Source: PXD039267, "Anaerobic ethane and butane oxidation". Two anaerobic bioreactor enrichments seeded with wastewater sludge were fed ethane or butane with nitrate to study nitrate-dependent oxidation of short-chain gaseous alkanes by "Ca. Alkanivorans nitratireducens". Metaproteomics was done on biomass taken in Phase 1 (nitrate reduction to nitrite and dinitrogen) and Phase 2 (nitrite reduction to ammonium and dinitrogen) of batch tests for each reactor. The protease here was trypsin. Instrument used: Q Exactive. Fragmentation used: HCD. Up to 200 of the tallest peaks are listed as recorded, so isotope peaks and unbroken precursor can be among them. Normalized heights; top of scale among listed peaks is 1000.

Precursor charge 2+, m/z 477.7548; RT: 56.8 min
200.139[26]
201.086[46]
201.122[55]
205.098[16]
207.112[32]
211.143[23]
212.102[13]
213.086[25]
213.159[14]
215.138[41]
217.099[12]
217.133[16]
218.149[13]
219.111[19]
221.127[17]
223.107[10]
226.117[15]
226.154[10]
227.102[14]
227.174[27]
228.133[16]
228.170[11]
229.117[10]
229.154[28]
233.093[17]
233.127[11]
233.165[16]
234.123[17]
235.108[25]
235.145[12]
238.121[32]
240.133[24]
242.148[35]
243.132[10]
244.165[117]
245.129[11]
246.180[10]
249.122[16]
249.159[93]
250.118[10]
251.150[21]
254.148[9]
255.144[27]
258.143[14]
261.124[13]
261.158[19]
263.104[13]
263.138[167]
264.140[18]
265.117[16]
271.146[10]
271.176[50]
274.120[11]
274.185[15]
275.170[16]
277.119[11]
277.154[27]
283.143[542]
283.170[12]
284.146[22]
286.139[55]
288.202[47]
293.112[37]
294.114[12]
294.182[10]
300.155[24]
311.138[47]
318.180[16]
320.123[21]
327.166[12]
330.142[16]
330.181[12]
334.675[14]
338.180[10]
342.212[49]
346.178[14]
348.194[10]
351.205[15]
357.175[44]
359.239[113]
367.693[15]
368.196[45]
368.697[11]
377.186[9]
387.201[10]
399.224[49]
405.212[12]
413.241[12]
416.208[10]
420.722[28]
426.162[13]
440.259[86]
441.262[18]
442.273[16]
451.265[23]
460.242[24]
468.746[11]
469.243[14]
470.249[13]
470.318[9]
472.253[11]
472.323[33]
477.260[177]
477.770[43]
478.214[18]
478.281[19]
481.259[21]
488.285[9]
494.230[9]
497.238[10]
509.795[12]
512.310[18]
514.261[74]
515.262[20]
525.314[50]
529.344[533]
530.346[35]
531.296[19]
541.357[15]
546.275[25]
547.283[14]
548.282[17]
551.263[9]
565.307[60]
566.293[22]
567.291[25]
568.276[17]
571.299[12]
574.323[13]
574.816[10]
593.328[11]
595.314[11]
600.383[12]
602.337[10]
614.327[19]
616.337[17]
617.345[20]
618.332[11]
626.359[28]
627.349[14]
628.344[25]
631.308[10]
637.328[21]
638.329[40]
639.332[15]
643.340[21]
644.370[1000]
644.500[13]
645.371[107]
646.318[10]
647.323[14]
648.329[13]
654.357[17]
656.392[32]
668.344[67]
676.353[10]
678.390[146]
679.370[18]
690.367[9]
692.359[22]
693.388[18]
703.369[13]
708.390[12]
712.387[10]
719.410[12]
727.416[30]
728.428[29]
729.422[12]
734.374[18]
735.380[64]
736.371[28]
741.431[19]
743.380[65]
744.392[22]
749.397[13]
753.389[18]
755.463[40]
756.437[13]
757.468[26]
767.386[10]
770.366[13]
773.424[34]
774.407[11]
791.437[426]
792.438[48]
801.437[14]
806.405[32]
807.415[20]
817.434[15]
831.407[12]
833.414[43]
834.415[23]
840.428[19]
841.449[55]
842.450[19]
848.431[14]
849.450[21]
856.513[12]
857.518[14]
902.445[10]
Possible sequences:
1) YFDGIAIR: near certain
Modified residues: none
Elemental formula: C45H67N11O12
Calculated monoisotopic mass: 953.4971 Da
Precursor error: -2.1 ppm
Bond coverage: 6 of 7
Measured neutral mass: 953.495 Da
Order not shown by the fragments: I7-R8
Matched peaks: 644.37 y6, 283.14 a2, 529.34 y5, 791.44 y7, 359.24 y3, 645.37 y6 iso1, 286.14 DGI internal, 271.18 y2-NH3, 342.21 y3-NH3, 792.44 y7 iso1, 311.14 b2, 288.20 y2, 357.18 DGIA internal, 530.35 y5 iso1, 242.15 GIA internal, 773.42 y7-H2O, 472.32 y4, 626.36 y6-H2O, 235.11 FD-CO internal, 284.15 a2 iso1, 320.12 FDG internal, 627.35 y6-NH3, 469.24 precursor-NH3^2, 263.10 FD internal, 426.16 b3, 468.75 precursor-H2O^2, 774.41 y7-NH3